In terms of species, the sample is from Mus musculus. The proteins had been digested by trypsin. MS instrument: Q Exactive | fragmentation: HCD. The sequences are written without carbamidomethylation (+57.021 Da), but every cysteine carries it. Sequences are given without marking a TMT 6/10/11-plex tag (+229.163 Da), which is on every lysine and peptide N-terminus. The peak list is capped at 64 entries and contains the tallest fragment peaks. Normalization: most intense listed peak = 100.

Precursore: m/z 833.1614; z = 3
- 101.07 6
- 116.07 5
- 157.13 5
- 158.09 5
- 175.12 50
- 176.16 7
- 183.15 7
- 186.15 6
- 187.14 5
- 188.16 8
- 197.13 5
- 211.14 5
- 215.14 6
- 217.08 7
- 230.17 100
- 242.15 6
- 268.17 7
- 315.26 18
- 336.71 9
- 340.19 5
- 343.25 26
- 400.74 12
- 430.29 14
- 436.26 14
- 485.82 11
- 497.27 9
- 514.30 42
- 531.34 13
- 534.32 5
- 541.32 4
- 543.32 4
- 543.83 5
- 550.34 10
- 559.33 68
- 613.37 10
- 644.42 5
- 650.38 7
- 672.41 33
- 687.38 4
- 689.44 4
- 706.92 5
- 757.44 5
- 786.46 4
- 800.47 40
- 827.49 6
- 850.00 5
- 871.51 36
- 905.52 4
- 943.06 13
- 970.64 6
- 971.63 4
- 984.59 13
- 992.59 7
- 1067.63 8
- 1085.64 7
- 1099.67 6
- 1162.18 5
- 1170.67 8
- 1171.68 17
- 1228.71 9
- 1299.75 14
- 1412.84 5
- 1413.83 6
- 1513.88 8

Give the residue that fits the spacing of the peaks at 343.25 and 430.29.
They sit 87.04 apart, and that matches serine (S) (residue mass 87.03).

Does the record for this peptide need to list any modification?
No modification to report.

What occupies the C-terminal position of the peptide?
The residue is arginine (R).

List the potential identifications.
LSEIQALTLAEEKVPLER
Est. probability: 99%
Alternatives: n/a

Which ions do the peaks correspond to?
175.12 [y1], 514.30 [y4], 613.37 [y5], 485.82 [y6(2+)], 1099.67 [y7], 550.34 [y7(2+)], 1228.71 [y8], 1299.75 [y9], 650.38 [y9(2+)], 1412.84 [y10], 706.92 [y10(2+)], 1513.88 [y11], 757.44 [y11(2+)], 343.25 [b1], 430.29 [b2], 559.33 [b3], 672.41 [b4], 800.47 [b5], 871.51 [b6], 984.59 [b7], 1085.64 [b8], 943.06 [b13(2+)], 992.59 [b14(2+)], 1162.18 [b17(2+)], 158.09 [y1-NH3], 497.27 [y4-NH3], 541.32 [b3-H2O], 1067.63 [b8-H2O], 315.26 [a1], 531.34 [a3], 644.42 [a4], 827.49 [precursor-NH3(3+)], 183.15 [internal-PL-CO], 187.14 [internal-LT-CO], 197.13 [internal-VP], 211.14 [internal-PL], 215.14 [internal-LT], 217.08 [internal-SE], 242.15 [internal-IQ], 340.19 [internal-PLE], 101.07 [imm(Q)], 230.17 [whole tag], 1413.83 [y10+i]